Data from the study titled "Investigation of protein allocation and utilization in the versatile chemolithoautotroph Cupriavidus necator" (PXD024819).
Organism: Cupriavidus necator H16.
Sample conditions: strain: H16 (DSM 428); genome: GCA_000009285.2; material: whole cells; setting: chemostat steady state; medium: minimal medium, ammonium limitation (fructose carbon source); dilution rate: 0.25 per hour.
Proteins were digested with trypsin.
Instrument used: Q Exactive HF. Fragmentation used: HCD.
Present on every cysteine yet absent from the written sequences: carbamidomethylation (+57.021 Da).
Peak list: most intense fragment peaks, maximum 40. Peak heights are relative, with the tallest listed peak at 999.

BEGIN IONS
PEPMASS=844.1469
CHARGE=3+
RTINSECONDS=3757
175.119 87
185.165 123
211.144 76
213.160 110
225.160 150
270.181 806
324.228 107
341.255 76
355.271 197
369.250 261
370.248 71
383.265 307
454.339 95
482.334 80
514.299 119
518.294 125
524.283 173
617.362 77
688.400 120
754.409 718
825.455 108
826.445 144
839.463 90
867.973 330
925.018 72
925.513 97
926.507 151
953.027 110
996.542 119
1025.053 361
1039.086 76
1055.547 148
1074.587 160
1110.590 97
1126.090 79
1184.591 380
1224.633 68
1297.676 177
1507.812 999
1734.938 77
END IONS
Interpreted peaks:
175.119  y1
518.294  y4
617.362  y5
688.400  y6
825.455  y7
926.507  y8
1055.547  y9
1184.591  y10
1297.676  y11
1507.812  y13
754.409  y13++
839.463  y15++
1734.938  y16
867.973  y16++
953.027  y18++
996.542  y19++
1025.053  y20++
1074.587  y21++
270.181  b3
383.265  b4
482.334  b5
355.271  a4
454.339  a5
185.165  internal VL-CO
211.144  internal LP
213.160  internal VL
324.228  internal LPL
369.250  internal GVLV
Interpretation: IGVLVGSGIGGLPLIEETHAVLTER
Posterior probability: 0.99
Theoretical neutral mass: 2529.4166 Da
Bond coverage: 17 of 24
Protein match: 3-oxoacyl-[acyl-carrier-protein] synthase 2 (fabF, Q0K8M3)
Residues: 101-125
Organism: Cupriavidus necator
Observed mass: 2529.419 Da